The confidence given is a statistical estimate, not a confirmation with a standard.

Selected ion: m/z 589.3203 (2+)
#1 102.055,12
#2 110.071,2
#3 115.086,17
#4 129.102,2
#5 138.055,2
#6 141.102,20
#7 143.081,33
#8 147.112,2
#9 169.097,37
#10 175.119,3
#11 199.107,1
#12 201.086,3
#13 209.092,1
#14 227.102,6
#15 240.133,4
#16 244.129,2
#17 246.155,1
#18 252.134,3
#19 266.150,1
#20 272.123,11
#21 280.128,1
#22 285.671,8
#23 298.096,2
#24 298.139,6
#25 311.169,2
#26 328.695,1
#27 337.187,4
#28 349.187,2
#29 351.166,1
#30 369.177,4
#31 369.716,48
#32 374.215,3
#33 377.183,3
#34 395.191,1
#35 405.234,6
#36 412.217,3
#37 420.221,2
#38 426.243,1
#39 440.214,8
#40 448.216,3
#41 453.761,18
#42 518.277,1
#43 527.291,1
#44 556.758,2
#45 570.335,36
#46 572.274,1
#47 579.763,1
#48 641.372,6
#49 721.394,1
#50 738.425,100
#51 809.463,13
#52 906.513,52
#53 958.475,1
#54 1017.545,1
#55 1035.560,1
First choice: AAEPAPAPVQAR
Probability: 99%
Modifications: none
Theoretical neutral mass: 1176.6251 Da
Precursor mass error: +0.8 ppm
Explained intensity: 92%
Precursor neutral mass: 1176.626 Da
Residues the ladder does not order: P8-V9
Fragment annotation: 175.119 y1, 246.155 y2, 374.215 y3, 570.335 y5, 641.372 y6, 738.425 y7, 369.716 y7++, 809.463 y8, 405.234 y8++, 906.513 y9, 453.761 y9++, 1035.560 y10, 518.277 y10++, 143.081 b2, 272.123 b3, 369.177 b4, 440.214 b5, 721.394 y7-NH3, 1017.545 y10-H2O, 351.166 b4-H2O, 115.086 a2, 244.129 a3, 412.217 a5, 141.102 internal PA-CO, 169.097 internal PA, 199.107 internal EP-CO, 201.086 internal AE, 209.092 internal EP-H2O, 227.102 internal EP, 240.133 internal APA, 266.150 internal PAP, 280.128 internal AEP-H2O, 298.139 internal AEP, 337.187 internal PAPA, 395.191 internal EPAP, 102.055 immonium E

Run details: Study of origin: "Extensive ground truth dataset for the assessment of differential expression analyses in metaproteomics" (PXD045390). Proteins were subjected to digestion with trypsin. Data were collected with HCD fragmentation on Orbitrap Exploris 480.